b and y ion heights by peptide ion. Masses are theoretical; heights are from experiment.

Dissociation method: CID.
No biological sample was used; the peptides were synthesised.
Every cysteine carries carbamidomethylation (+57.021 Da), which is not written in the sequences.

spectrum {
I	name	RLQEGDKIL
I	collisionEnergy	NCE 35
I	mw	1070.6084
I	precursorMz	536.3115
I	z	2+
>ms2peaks
245.1860(80) (y2)
270.1924(20) (b2)
373.2809(40) (y3)
398.2510(90) (b3)
414.2221(70) (b7++)
470.7642(1000) (b8++)
527.2936(280) (b4)
545.3293(10) (y5)
584.3151(40) (b5)
699.3420(250) (b6)
827.4370(450) (b7)
}

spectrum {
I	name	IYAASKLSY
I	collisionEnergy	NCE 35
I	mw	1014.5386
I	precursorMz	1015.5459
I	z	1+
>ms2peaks
348.1918(50) (b3)
382.1973(10) (y3)
419.2289(50) (b4)
506.2609(80) (b5)
510.2922(70) (y4)
597.3243(100) (y5)
634.3559(260) (b6)
668.3614(70) (y6)
739.3985(110) (y7)
747.4399(1000) (b7)
834.4720(590) (b8)
902.4618(20) (y8)
}

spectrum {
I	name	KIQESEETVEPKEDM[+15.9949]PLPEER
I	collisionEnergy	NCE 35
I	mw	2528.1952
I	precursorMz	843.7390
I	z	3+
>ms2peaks
304.1616(163) (y2)
499.2875(23) (b4)
501.7317(47) (y8++)
530.2569(256) (y4)
586.3195(23) (b5)
587.2853(23) (b10++)
630.3005(47) (y10++)
678.8268(1000) (y11++)
715.3621(70) (b6)
740.3937(395) (y6)
743.3481(93) (y12++)
764.3805(140) (b13++)
792.8823(93) (y13++)
887.4291(302) (y7)
895.4117(47) (b15++)
907.9275(116) (y15++)
945.4524(70) (b8)
972.4488(70) (y16++)
1000.4800(93) (b17++)
1002.4561(93) (y8)
1015.9648(302) (y17++)
1044.5208(186) (b9)
1049.0065(70) (b18++)
1080.4861(256) (y18++)
1113.5277(302) (b19++)
1131.4987(116) (y9)
1144.5154(349) (y19++)
1173.5634(535) (b10)
1178.0491(23) (b20++)
1201.0574(465) (y20++)
1356.6464(140) (y11)
}

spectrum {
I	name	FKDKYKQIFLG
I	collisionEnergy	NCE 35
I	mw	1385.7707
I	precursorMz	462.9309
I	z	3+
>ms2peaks
189.1234(102) (y2)
276.1707(41) (b2)
341.6816(20) (b5++)
391.1976(367) (b3)
405.7291(20) (b6++)
449.2758(41) (y4)
519.2925(41) (b4)
526.3004(265) (b8++)
556.3110(102) (y9++)
577.3344(61) (y5)
599.8346(1000) (b9++)
620.3585(61) (y10++)
656.3766(367) (b10++)
}

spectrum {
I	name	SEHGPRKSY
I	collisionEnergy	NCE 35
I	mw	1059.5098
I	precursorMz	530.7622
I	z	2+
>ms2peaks
269.1132(20) (y2)
332.6617(20) (b6++)
354.1408(80) (b3)
397.2082(100) (y3)
411.1623(40) (b4)
422.7249(1000) (y7++)
440.2252(80) (b8++)
487.2462(20) (y8++)
508.2150(10) (b5)
650.3621(110) (y5)
664.3162(20) (b6)
707.3835(340) (y6)
792.4111(30) (b7)
844.4424(40) (y7)
}

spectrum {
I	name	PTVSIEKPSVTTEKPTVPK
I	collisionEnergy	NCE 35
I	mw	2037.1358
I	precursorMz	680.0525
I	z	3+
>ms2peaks
244.1656(210) (y2)
298.1761(30) (b3)
335.2183(40) (y6++)
343.2340(20) (y3)
385.2082(30) (b4)
399.7396(20) (y7++)
426.7449(100) (b8++)
444.2816(30) (y4)
450.2635(50) (y8++)
470.2609(40) (b9++)
498.2922(30) (b5)
500.7873(100) (y9++)
519.7951(30) (b10++)
541.3344(180) (y5)
550.3215(70) (y10++)
570.3190(50) (b11++)
593.8375(70) (y11++)
620.8428(40) (b12++)
627.3348(60) (b6)
642.3639(360) (y12++)
669.4294(200) (y6)
706.4114(40) (y13++)
749.4116(20) (b14++)
755.4298(270) (b7)
770.9327(10) (y14++)
797.9380(40) (b15++)
798.4720(160) (y7)
827.4747(20) (y15++)
848.4618(50) (b16++)
852.4825(30) (b8)
870.9907(40) (y16++)
897.9960(1000) (b17++)
899.5197(350) (y8)
920.5250(10) (y17++)
939.5146(60) (b9)
946.5224(50) (b18++)
971.0488(20) (y18++)
1000.5673(180) (y9)
1038.5830(130) (b10)
1099.6357(30) (y10)
1139.6306(60) (b11)
1186.6677(20) (y11)
1240.6783(20) (b12)
1283.7206(100) (y12)
1369.7209(80) (b13)
}

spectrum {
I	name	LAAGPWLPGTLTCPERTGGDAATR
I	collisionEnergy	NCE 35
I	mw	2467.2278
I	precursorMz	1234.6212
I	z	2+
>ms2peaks
410.2398(17) (b5)
418.2408(1000) (y4)
533.2678(52) (y5)
590.2892(34) (y6)
596.3191(121) (b6)
645.7964(52) (y12++)
647.3107(103) (y7)
696.3203(34) (y13++)
709.4032(138) (b7)
748.3584(241) (y8)
803.3861(17) (y15++)
806.4559(34) (b8)
831.8969(34) (y16++)
880.4232(431) (y17++)
904.4595(207) (y9)
936.9653(138) (y18++)
964.5251(34) (b10)
968.4909(34) (b19++)
1026.0044(17) (b20++)
1033.5021(34) (y10)
1061.5229(52) (b21++)
1077.6091(52) (b11)
1078.5312(276) (y20++)
1097.0415(103) (b22++)
1107.0420(328) (y21++)
1130.5549(69) (y11)
1142.5605(379) (y22++)
1147.5653(69) (b23++)
1178.0791(86) (y23++)
1178.6569(190) (b12)
1290.5856(34) (y12)
1338.6875(17) (b13)
1391.6332(34) (y13)
1504.7173(17) (y14)
1564.7828(69) (b15)
1605.7649(34) (y15)
1662.7864(17) (y16)
1720.8839(121) (b16)
1759.8392(190) (y17)
1821.9316(34) (b17)
1872.9232(52) (y18)
1878.9531(34) (b18)
1935.9745(34) (b19)
}

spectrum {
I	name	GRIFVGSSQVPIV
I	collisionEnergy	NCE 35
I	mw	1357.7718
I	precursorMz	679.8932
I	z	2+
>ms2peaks
231.1703(20) (y2)
327.2139(20) (b3)
328.2231(380) (y3)
402.7218(10) (b8++)
427.2915(40) (y4)
466.7511(10) (b9++)
474.2823(30) (b4)
516.2853(30) (b10++)
555.3501(50) (y5)
564.8116(110) (b11++)
573.3508(70) (b5)
621.3537(420) (b12++)
630.3722(60) (b6)
642.3821(50) (y6)
651.3824(70) (y12++)
717.4042(30) (b7)
729.4141(30) (y7)
786.4356(60) (y8)
804.4363(30) (b8)
885.5040(30) (y9)
932.4948(60) (b9)
1031.5632(1000) (b10)
1032.5724(440) (y10)
1128.6160(10) (b11)
}

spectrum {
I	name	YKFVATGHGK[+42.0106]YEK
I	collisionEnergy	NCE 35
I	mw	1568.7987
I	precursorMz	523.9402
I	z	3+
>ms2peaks
292.1656(100) (b2)
402.2060(10) (y6++)
430.7167(10) (y7++)
439.2340(50) (b3)
452.7374(10) (b8++)
481.2481(30) (b9++)
516.7591(80) (y9++)
566.3009(140) (b10++)
639.8275(1000) (y11++)
647.8326(10) (b11++)
666.3457(40) (y5)
703.8750(60) (y12++)
712.3539(40) (b12++)
803.4046(10) (y6)
860.4261(20) (y7)
961.4890(10) (b9)
1032.5109(20) (y9)
}

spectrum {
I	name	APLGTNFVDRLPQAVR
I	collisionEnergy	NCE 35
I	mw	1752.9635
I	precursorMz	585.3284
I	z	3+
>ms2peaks
282.1812(37) (b3)
339.2027(12) (b4)
420.2641(98) (y7++)
477.7776(24) (y8++)
527.3118(49) (y9++)
536.2827(37) (b10++)
554.2933(12) (b6)
570.3358(122) (y5)
592.8248(24) (b11++)
600.8460(73) (y10++)
657.8675(73) (y11++)
708.3913(85) (y12++)
736.9020(1000) (y13++)
793.4441(988) (y14++)
841.9705(73) (y15++)
}

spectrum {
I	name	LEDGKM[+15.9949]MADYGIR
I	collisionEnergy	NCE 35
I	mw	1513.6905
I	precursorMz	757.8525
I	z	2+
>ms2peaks
345.2245(67) (y3)
358.1609(44) (b3)
415.1823(44) (b4)
486.7175(22) (y8++)
508.2878(1000) (y4)
543.2773(133) (b5)
579.2758(355) (y10++)
623.3148(178) (y5)
636.7892(489) (y11++)
670.7967(44) (b12++)
690.3127(67) (b6)
694.3519(244) (y6)
701.3105(67) (y12++)
821.3532(44) (b7)
825.3923(267) (y7)
892.3903(44) (b8)
972.4277(355) (y8)
1007.4172(467) (b9)
1157.5442(44) (y10)
1170.4806(22) (b10)
1272.5712(44) (y11)
1340.5861(44) (b12)
}

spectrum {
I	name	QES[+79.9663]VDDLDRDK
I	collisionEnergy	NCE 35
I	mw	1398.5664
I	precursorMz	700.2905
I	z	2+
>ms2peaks
258.1085(10) (b2)
262.1397(90) (y2)
323.6796(30) (y5++)
381.1931(130) (y6++)
418.2408(820) (y3)
438.7065(60) (y7++)
488.2407(180) (y8++)
524.1752(270) (b4)
533.2678(180) (y4)
569.7242(160) (b9++)
571.7399(610) (y9++)
627.2377(390) (b10++)
636.2612(1000) (y10++)
639.2021(200) (b5)
646.3519(610) (y5)
754.2291(180) (b6)
761.3788(490) (y6)
867.3132(90) (b7)
876.4058(610) (y7)
975.4742(150) (y8)
982.3401(80) (b8)
1142.4725(160) (y9)
1253.4681(170) (b10)
}